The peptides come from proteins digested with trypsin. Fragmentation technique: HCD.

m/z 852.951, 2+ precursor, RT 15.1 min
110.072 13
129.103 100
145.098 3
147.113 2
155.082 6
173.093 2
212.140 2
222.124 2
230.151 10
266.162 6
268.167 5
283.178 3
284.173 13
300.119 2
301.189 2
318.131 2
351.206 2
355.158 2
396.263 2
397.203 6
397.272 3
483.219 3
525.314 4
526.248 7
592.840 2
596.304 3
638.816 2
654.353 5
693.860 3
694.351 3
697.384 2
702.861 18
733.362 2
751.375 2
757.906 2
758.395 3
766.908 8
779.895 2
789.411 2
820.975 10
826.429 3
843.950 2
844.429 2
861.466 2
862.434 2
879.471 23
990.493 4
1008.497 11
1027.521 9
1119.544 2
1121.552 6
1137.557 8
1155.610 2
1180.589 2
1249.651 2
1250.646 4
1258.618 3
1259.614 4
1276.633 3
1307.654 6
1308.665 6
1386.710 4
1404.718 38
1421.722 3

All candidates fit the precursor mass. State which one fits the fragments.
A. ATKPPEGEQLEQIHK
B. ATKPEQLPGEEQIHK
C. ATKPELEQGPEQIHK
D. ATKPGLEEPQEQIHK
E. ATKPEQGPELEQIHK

D, peptide ATKPGLEEPQEQIHK. Tally of matched b and y ions: 14 for A, 14 for B, 14 for C, 20 for D and 14 for E.

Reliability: 0.99
What each peak is:
immonium H: 110.072
y1-H2O: 129.103
a2: 145.098
y1: 147.113
b2-H2O: 155.082
b2: 173.093
internal-TK-H2O: 212.140
internal-TK: 230.151
y2-H2O: 266.162
internal-PGL: 268.167
b3-H2O: 283.178
y2: 284.173
b3: 301.189
internal-KPGL: 396.263
internal-PQEQ: 483.219
y4: 525.314
internal-PQEQI: 596.304
y5: 654.353
y12-H2O++: 693.860
y12-NH3++: 694.351
b7: 697.384
y12++: 702.861
internal-PQEQIH: 733.362
y13-H2O++: 757.906
y13-NH3++: 758.395
y13++: 766.908
b14++: 779.895
b8: 826.429
prec-H2O++: 843.950
prec-NH3++: 844.429
y7-H2O: 861.466
y7-NH3: 862.434
y7: 879.471
y8-H2O: 990.493
y8: 1008.497
y9-H2O: 1119.544
y9: 1137.557
b11: 1180.589
y10: 1250.646
y11: 1307.654
b12: 1308.665
y12-H2O: 1386.710
y12: 1404.718
b13: 1421.722